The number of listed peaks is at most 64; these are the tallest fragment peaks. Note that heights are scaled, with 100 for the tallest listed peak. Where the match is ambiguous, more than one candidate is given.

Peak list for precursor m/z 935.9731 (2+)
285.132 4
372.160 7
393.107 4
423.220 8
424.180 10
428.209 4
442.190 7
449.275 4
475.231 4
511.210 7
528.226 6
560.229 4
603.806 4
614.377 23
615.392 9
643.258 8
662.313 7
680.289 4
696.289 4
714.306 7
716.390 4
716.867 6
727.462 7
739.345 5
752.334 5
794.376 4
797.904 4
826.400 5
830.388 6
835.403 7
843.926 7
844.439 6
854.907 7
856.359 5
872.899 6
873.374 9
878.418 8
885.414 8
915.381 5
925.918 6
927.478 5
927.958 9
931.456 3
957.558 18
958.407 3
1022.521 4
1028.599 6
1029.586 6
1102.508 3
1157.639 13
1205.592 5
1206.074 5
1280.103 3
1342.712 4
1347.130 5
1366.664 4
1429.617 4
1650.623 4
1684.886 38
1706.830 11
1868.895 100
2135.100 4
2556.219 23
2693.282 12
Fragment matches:
614.38 → y6
727.46 → y7
957.56 → y9
1028.60 → y10
1157.64 → y11
1342.71 → y13
1684.89 → y17
442.19 → b5
643.26 → b7
714.31 → b8
424.18 → b5-H2O
511.21 → b6-H2O
696.29 → b8-H2O
1706.83 → b18-H2O
927.48 → p-NH3++
Best hit: ADPSASNAEATELPSLAVK (0.99)
Modifications: none | Backbone bonds with an ion: 9 of 18 | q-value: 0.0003 | Neutral mass: 1869.932 Da | Stretches of unproven order: A1-D2, P3-A5, T11-E12, P14-K19

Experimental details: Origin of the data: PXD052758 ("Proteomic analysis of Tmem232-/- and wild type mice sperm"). Biological source: Mus musculus. Conditions of this sample: material: sperm from caudal epididymis; time: 8 weeks old; multiplexed genotypes: Tmem232 knockout and wild type. Proteins were cut into peptides with trypsin. Instrument | timsTOF Pro. Fragment peaks have been charge-reduced to 1+ wherever their charge could be determined.